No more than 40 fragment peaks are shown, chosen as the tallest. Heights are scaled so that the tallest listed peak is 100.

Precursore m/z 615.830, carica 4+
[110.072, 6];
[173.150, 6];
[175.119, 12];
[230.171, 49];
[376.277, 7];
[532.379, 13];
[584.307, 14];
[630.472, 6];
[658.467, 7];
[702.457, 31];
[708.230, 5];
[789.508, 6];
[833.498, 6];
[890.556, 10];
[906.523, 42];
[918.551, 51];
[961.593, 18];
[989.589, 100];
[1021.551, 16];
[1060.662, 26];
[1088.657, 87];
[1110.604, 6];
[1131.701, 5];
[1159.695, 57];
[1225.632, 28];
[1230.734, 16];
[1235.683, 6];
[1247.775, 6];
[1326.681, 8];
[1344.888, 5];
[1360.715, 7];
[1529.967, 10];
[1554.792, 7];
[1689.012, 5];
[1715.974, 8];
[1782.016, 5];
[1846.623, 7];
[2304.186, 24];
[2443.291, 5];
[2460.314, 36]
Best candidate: [+229.1629]-K[+229.1629]DMYNDTLN[+0.9840]GSTEK[+229.1629]R
Confidence in the match: near certain
Modified residues: a TMT 6/10/11-plex tag on the N-terminus, a TMT 6/10/11-plex tag on K1, deamidation on N9 and a TMT 6/10/11-plex tag on K14
Formula: C96[13C]12H177N24[15N]3O35S
Bonds covered: 9 of 14
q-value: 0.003
Order not fixed by the main ion series: K1-D2, Y4-N5, G10-E13
Assignments:
mz,ion
230.171,cleaved tag
906.523,y6+
2460.314,parent+
702.457,b2+
1225.632,b6+
1021.551,y7+
532.379,y2+
175.119,y1+
1326.681,b7+
1554.792,b9+
1235.683,y9+
1110.604,b5+
833.498,b3+

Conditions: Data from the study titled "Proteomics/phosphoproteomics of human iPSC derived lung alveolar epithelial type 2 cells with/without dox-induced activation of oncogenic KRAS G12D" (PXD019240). organism=Homo sapiens. Sample details: strain: iPSC line with NKX2-1 GFP and SFTPC tdTomato reporters; material: iPSC-derived alveolar epithelial type 2 cells; genotype: doxycycline-inducible KRAS G12D in AAVS1; extract: whole proteome; tmt mix: doxycycline vs vehicle. Enzyme used for proteolysis: trypsin. Acquisition was done on Q Exactive HF-X. Multiply charged fragments may be listed at their singly charged m/z, since the data were charge-deconvoluted.